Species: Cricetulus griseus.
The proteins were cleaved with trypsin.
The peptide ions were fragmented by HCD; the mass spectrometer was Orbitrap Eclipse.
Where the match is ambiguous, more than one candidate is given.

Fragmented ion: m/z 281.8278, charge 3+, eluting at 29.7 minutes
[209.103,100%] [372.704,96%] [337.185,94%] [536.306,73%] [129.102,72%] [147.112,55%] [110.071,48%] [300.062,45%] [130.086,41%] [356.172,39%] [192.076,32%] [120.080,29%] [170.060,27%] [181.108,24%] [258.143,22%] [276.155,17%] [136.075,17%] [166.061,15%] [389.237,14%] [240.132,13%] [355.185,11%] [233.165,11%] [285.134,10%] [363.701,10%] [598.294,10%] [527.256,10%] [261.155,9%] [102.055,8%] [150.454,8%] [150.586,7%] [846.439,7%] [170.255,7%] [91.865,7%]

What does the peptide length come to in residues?
Residue count: 7.

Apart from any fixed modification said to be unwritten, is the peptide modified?
No, nothing to report.

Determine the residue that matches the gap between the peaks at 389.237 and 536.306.
The gap amounts to 147.069; the matching residue is phenylalanine (F) at residue mass 147.068.

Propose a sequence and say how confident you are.
* VAHFLEK (very high, 99%)

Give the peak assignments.
147.11: y1
276.16: y2
389.24: y3
536.31: y4
337.19: y5++
372.70: y6++
129.10: y1-H2O
130.09: y1-NH3
258.14: y2-H2O
363.70: y6-H2O++
181.11: int AH-CO
209.10: int AH
285.13: int HF
356.17: int AHF
527.26: int HFLE
102.06: immonium E
110.07: immonium H
120.08: immonium F

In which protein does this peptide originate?
Coatomer subunit beta' (Copb2, A0A8C2L9G7), residues 621 to 627; it is shared, with other genes numbering 1.

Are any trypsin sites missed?
No missed cleavages.

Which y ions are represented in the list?
y1, y2, y3, y4, y5 and y6.

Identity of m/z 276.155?
Ion: y2. m/z: 276.155. Corresponds to the last 2 residues (EK), charge 1+.